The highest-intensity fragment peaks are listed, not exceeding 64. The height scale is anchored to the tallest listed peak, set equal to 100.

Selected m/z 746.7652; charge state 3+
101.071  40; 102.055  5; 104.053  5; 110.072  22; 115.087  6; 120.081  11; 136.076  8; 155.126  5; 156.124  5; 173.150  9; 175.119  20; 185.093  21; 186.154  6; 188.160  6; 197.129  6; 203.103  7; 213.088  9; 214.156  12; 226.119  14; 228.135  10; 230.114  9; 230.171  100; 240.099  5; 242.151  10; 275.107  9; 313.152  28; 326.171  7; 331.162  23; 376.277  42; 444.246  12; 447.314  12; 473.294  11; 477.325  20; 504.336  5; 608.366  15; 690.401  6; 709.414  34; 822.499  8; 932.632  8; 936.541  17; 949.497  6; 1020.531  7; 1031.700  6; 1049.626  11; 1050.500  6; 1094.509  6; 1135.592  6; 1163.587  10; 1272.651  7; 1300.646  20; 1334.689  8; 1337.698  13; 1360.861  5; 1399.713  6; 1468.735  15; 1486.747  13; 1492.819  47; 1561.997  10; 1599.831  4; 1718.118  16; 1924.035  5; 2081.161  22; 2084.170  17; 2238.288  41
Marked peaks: 376.28 y1; 447.31 y2; 932.63 y4; 1031.70 y5; 1360.86 y8; 1718.12 y9; 275.11 b2; 1094.51 b7; 2238.29 prec; 101.07 Q immonium; 102.06 E immonium; 104.05 M immonium; 230.17 tag ion
ID: (+42.01)-MTMDK(+229.16)SELVQK(+229.16)AK(+229.16), high
Modifications: acetylation on the N-terminus, a TMT 6/10/11-plex tag on K5, a TMT 6/10/11-plex tag on K11 and a TMT 6/10/11-plex tag on K13
Calculated monoisotopic mass: 2237.2732 Da
Bonds covered: 8 of 12
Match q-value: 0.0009
From protein: 14-3-3 protein beta/alpha (YWHAB, P31946)
Organism: Homo sapiens
Stretches of unproven order: M1-T2, M3-D4, S6-E7, Q10-K11

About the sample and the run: The sample derives from Homo sapiens. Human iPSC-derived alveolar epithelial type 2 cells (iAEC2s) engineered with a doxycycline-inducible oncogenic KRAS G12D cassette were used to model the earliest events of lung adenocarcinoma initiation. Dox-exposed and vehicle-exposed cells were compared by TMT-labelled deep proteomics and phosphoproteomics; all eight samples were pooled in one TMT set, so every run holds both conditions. Sample conditions: strain: iPSC line with NKX2-1 GFP and SFTPC tdTomato reporters; material: iPSC-derived alveolar epithelial type 2 cells; genotype: doxycycline-inducible KRAS G12D in AAVS1; extract: whole proteome; tmt mix: doxycycline vs vehicle. Enzymatic digestion was performed using trypsin. What were the spectra measured on? Q Exactive HF-X. Fragment peaks have been charge-reduced to 1+ wherever their charge could be determined.